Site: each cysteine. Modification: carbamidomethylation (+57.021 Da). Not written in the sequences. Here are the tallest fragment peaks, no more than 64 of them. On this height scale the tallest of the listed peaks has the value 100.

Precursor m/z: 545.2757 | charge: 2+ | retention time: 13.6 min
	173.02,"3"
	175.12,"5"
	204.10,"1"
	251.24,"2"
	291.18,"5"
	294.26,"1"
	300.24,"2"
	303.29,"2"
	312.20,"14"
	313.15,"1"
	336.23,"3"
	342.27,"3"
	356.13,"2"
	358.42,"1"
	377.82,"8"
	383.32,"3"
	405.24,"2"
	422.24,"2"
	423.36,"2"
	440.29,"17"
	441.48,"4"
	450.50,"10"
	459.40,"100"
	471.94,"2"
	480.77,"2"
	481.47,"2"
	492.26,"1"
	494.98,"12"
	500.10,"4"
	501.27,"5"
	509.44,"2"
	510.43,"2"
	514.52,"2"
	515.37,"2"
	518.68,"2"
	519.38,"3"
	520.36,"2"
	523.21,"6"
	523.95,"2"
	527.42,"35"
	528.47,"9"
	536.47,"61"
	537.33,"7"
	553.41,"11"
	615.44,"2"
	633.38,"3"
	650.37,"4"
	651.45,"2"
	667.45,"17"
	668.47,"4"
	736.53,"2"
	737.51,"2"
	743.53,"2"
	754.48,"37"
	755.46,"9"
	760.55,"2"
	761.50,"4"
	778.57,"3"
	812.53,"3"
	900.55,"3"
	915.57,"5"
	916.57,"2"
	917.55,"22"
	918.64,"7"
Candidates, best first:
1) TAYSNLQHR [secure, 99%]
Formula: C46H72N16O15; Calculated mass: 1088.5363 Da; Mass error: +0.5 ppm; Cleavages seen: 8 of 8; Source protein: Cysteine--tRNA ligase (cysS, Q06752); Protein positions: 321-329; Taxon: Bacillus subtilis; Measured neutral mass: 1088.537 Da
Fragment assignments:
- y1 +R, 175.12
- y2 +H, 312.20
- y3 +Q, 440.29
- y4 +L, 553.41
- y5 +N, 667.45
- y6 +S, 754.48
- y6^2+, 377.82
- y7 +Y, 917.55
- y7^2+, 459.40
- y8^2+ +A, 494.98
- b2 +TA, 173.02
- b3 +Y, 336.23
- b7, 778.57
- b8 +H, 915.57
- y7-NH3, 900.55
- y7-H2O^2+, 450.50
- b4-H2O, 405.24
- b5-H2O, 519.38
- b6-NH3, 633.38
- b7-NH3, 761.50
- parent-H2O^2+, 536.47
- y3 M+1, 441.48
- y5 M+1, 668.47
- y6 M+1, 755.46
- b8 M+1, 916.57
- y7 M+1, 918.64

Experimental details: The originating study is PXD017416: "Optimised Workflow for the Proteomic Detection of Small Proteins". The material is from Bacillus subtilis subsp. subtilis str. 168. Sample conditions: strain: 168 trp+; material: cells; extract: trypsin digest; method: LTQ Orbitrap Elite, CID. Enzyme used for proteolysis: trypsin. Fragmentation used: CID. Low-resolution MS/MS; allow 0.5 m/z on fragment masses.